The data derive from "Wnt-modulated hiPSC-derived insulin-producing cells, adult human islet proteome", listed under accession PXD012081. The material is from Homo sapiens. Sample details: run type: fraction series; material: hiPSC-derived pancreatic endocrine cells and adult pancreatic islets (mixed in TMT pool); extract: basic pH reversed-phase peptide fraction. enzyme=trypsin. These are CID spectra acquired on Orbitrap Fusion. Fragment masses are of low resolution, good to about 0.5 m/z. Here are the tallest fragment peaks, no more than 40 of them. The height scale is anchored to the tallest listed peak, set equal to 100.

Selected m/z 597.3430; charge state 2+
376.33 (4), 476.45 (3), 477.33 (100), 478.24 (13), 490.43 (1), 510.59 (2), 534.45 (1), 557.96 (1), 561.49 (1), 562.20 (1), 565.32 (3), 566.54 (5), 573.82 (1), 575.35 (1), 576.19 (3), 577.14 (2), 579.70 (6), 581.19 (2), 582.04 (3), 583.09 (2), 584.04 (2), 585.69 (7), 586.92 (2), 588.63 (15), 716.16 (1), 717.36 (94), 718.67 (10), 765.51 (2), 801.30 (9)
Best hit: [+229.1629]-GAETETK[+229.1629]
How sure: favoured
Measured neutral mass: 1192.671 Da
Peak labels: 376.33 y1, 477.33 y2, 717.36 b5, 588.63 parent-18^2, 478.24 y2 M+1